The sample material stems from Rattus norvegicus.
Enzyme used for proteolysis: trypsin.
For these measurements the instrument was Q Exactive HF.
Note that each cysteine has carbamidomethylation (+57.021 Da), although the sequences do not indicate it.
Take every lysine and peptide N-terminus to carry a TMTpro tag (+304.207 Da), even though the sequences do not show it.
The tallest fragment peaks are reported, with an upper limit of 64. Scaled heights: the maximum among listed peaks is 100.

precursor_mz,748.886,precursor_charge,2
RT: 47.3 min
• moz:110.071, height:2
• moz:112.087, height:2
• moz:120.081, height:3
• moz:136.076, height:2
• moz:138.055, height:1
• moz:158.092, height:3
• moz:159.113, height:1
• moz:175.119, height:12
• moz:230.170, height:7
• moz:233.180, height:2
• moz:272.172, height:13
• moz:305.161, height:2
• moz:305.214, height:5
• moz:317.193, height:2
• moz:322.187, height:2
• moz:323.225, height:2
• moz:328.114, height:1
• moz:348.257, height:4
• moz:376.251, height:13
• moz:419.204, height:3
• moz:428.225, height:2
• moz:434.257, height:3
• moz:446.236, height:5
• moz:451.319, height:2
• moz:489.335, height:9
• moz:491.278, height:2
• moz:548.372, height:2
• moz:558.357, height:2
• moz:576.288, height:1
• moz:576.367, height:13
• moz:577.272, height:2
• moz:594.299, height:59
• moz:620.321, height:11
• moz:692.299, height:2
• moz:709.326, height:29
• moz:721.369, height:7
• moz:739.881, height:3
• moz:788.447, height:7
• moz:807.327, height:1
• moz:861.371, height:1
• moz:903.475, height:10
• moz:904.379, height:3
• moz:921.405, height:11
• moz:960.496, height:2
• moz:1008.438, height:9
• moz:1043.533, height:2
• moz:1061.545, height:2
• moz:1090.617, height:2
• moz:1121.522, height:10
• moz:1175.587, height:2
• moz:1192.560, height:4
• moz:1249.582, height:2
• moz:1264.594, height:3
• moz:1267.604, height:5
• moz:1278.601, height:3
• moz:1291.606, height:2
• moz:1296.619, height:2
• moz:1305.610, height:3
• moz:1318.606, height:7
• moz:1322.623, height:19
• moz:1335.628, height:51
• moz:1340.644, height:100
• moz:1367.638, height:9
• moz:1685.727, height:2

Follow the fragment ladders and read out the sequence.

The precursor is at m/z 748.886, its charge is 2+, and its neutral mass is 1495.757 Da.

y series, read from the C-terminus, beginning at water plus a proton (19.018):
y1 175.119: +156.101 = R
y2 322.187: +147.068 = F
y? 594.299: +272.112 = an unread stretch
y? 709.326: +115.027 = D
y? 921.405: +212.079 = a gap that may be D + P (this step gives no order)
y? 1008.438: +87.033 = S
y? 1121.522: +113.084 = L/I
The last y ion falls 375.24 short of MH+, which corresponds to A with the terminal +304.21

b series, N-terminal end first, starting from the mass of a proton (1.007):
b1 376.251: +375.244 = A with the terminal +304.21
b2 489.335: +113.084 = L/I
b3 576.367: +87.032 = S
b5 788.447: +212.080 = a gap that may be D + P (this step gives no order)
b6 903.475: +115.028 = D
b7 960.496: +57.021 = G
b8 1061.545: +101.049 = T
b9 1175.587: +114.042 = N
Going from the last b ion to the whole peptide (MH+ minus water): 303.17 = a gap that may be F + R (this step gives no order)

Putting the steps together: ALS<212.080>DGTNFR. This is not a full sequence. L is written for L/I.

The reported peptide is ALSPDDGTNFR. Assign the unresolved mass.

PD weighs 212.080, for the gap of 212.080.
The whole peptide comes to 1495.759 Da, against 1495.757 measured.

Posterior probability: 99%
Fragment ions:
112.09: R-NH3 immonium
120.08: F immonium
158.09: y1-NH3+
175.12: y1+
305.16: y2-NH3+
305.21: cleaved tag
322.19: y2+
328.11: internal PDD
348.26: a1+
376.25: b1+
419.20: y3-NH3+
489.34: b2+
548.37: a3+
558.36: b3-H2O+
576.29: y5-H2O+
576.37: b3+
577.27: y5-NH3+
594.30: y5+
692.30: y6-NH3+
709.33: y6+
739.88: precursor-H2O++
788.45: b5+
807.33: y7-NH3+
903.48: b6+
904.38: y8-NH3+
921.41: y8+
960.50: b7+
1008.44: y9+
1043.53: b8-H2O+
1061.55: b8+
1121.52: y10+
1175.59: b9+